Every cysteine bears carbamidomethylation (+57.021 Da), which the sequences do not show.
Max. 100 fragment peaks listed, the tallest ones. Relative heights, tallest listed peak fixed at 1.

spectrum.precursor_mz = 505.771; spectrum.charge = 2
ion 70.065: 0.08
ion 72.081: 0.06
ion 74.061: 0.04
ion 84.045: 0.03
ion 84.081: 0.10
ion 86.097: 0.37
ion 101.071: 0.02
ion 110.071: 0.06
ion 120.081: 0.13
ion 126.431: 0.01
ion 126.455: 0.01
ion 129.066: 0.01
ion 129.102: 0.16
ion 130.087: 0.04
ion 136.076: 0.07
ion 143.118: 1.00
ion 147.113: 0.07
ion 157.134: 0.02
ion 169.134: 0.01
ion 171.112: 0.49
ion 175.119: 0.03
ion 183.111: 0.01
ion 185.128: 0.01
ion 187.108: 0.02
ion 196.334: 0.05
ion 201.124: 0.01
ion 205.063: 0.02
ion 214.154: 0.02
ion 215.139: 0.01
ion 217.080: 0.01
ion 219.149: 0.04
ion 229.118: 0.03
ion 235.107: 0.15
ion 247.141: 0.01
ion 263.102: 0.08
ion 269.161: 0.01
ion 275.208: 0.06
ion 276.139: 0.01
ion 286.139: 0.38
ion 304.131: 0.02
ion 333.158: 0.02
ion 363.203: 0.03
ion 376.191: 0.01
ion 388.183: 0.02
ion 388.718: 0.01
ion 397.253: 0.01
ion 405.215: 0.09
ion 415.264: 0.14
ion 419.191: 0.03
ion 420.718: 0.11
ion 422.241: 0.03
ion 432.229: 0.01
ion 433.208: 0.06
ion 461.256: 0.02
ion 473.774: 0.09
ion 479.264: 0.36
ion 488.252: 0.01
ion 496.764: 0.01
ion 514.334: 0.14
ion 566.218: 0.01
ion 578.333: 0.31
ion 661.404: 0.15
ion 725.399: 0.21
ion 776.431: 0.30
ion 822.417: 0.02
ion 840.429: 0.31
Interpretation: GLDFVGM(+15.99)KK (prob. 99%)
Chemical formula: C45H75N11O13S | Monoisotopic mass: 1009.5267 Da | Bonds covered: 7 of 8 | Protein match: Aspartate aminotransferase (SMACR_01203, A0A8S8ZXZ0) | Residues: 232-240 | Taxon: Sordaria macrospora | Precursor neutral mass: 1009.527 Da | Residues whose order the peaks leave open: G1-L2
Annotated peaks: immonium V (72.081); immonium K-17 (84.081); immonium L/I (86.097); immonium F (120.081); y1-18 (129.102); y1-17 (130.087); a2 (143.118); y1 (147.113); b2 (171.112); internal LD-28 (201.124); internal GM(+15.99) (205.063); internal FV-28 (219.149); internal LD (229.118); internal DF-28 (235.107); internal FV (247.141); internal DF (263.102); y2 (275.208); internal M(+15.99)K (276.139); b3 (286.139); internal VGM(+15.99) (304.131); internal GM(+15.99)K (333.158); y6^2 (363.203); y7-64^2 (388.718); y3-17 (405.215); y4-64 (415.264); internal DFVG (419.191); y7^2 (420.718); y3 (422.241); internal VGM(+15.99)K (432.229); b4 (433.208); y4-18 (461.256); precursor-64^2 (473.774); y4 (479.264); precursor-18^2 (496.764); y5-64 (514.334); y5 (578.333); y6-64 (661.404); y6 (725.399); y7-64 (776.431); y7-18 (822.417); y7 (840.429)

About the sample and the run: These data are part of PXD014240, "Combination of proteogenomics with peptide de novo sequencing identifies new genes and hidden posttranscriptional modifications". Biological source: Sordaria macrospora. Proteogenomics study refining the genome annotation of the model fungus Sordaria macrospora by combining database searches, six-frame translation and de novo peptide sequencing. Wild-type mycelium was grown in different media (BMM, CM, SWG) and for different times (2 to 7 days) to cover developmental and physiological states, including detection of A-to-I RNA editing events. Conditions of this sample: strain: R19027 (wild type); genotype: wild type; genome: PRJNA391581; material: mycelium; time: 7 days; medium: BMM liquid medium; method: trypsin digestion, pH 8. Enzymatic digestion was performed using trypsin.